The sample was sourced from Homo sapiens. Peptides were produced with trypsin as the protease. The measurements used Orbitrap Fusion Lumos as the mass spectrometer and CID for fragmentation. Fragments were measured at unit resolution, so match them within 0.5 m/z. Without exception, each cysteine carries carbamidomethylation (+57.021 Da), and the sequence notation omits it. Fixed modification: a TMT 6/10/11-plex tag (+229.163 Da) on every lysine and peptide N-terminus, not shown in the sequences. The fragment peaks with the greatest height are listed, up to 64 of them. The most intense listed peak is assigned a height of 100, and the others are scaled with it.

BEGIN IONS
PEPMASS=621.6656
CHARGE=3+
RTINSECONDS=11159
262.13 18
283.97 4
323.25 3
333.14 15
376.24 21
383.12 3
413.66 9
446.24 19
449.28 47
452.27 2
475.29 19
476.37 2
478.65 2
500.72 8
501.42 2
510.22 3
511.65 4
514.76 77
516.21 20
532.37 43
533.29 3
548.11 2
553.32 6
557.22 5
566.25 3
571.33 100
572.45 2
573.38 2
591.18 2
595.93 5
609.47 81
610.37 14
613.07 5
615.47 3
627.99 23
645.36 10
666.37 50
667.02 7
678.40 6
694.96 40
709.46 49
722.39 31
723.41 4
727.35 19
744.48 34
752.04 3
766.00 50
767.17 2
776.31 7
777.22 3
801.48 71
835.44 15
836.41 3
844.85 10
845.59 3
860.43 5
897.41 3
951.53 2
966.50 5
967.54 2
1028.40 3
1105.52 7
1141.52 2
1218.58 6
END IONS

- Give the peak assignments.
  {"262.13": "y2", "333.14": "y3", "446.24": "y4", "609.47": "y5", "722.39": "y6", "835.44": "y7", "966.50": "y8", "566.25": "b3", "413.66": "b5^2", "897.41": "b6", "449.28": "b6^2", "1028.40": "b7", "514.76": "b7^2", "1141.52": "b8", "571.33": "b8^2", "627.99": "b9^2", "709.46": "b10^2", "766.00": "b11^2", "801.48": "b12^2", "844.85": "b13^2", "610.37": "y5 13C", "723.41": "y6 13C", "836.41": "y7 13C", "967.54": "y8 13C"}

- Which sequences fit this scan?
  HQAMEAMLLYLASR
Match confidence: 99%